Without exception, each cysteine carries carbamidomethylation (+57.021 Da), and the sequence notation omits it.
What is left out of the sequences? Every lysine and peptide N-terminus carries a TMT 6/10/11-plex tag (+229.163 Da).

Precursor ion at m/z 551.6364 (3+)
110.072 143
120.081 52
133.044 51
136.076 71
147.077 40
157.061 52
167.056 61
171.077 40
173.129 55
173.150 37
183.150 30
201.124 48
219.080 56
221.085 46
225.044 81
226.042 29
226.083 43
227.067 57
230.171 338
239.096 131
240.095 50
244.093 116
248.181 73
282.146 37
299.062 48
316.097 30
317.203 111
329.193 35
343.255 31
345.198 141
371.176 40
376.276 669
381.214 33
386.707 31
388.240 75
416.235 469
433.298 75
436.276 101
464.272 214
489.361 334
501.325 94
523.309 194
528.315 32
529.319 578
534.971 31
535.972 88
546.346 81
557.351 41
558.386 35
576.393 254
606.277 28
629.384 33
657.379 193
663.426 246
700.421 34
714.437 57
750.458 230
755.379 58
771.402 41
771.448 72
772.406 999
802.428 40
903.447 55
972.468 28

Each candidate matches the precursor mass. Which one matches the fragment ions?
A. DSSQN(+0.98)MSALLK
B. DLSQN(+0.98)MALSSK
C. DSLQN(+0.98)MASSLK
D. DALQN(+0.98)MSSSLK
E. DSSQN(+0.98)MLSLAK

Chosen: D (DALQN(+0.98)MSSSLK). Compare the matched b and y ions: 3 for A, 3 for B, 5 for C, 11 for D and 2 for E.

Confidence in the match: very strong
Annotation: 173.129 = internal-SL-CO; 201.124 = internal-SL; 219.080 = internal-MS; 230.171 = tag ion; 244.093 = internal-QN(+0.98); 317.203 = a1; 345.198 = b1; 376.276 = y1; 388.240 = a2; 416.235 = b2; 489.361 = y2; 501.325 = a3; 529.319 = b3; 558.386 = y3-H2O; 576.393 = y3; 629.384 = a4; 657.379 = b4; 663.426 = y4; 750.458 = y5; 755.379 = b5-NH3; 772.406 = b5; 903.447 = b6; 972.468 = b7-H2O